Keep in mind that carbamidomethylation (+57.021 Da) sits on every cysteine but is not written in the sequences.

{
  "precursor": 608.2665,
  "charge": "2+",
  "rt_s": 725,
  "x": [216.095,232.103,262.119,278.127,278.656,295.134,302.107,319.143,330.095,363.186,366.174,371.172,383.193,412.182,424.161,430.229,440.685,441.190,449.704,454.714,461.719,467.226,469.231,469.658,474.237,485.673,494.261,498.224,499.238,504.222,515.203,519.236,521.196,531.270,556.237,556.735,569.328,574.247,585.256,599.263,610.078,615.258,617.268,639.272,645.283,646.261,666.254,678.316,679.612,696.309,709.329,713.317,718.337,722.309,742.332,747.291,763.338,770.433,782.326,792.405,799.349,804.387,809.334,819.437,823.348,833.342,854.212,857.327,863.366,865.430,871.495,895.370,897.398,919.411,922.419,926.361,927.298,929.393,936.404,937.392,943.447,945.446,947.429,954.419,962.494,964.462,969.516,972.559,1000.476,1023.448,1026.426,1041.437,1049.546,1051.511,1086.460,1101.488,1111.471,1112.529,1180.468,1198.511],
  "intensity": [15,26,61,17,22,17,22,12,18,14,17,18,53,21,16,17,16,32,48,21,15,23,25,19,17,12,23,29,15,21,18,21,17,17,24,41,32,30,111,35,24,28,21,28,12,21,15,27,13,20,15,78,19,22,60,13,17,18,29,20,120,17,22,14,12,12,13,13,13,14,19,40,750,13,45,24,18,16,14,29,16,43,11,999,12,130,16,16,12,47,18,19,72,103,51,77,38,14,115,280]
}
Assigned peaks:
m/z 498.224: y4
m/z 585.256: y5
m/z 713.317: y6
m/z 897.398: y8
m/z 954.419: y9
m/z 1101.488: y10
m/z 262.119: b2
m/z 319.143: b3
m/z 833.342: b8
m/z 366.174: y3-NH3
m/z 782.326: y7-H2O
m/z 440.685: y8-NH3 2+
m/z 936.404: y9-H2O
m/z 937.392: y9-NH3
m/z 302.107: b3-NH3
m/z 599.263: parent-H2O 2+
m/z 216.095: int. SQ
m/z 515.203: int. PSQSD
Peptide: NFGPSQSDQVH
Chance of being right: 0.99
Runners-up: none found
Mods: none; Elemental formula: C51H74N16O19; Error: -10.8 ppm; Explained intensity: 48%; Bonds covered: 7 of 10; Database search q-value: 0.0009; Protein's organism: Periconia digitata; Measured neutral mass: 1214.518 Da; Peptide ends: one end was not made by the enzyme

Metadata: The sample material stems from Periconia digitata. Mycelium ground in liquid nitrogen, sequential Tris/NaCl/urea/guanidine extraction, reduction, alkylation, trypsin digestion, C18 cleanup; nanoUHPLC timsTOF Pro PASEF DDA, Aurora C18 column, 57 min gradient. Sample conditions: strain: Y3 (CNCM I-4278); material: mycelium. Proteins were cut into peptides with trypsin. Acquired on timsTOF Pro.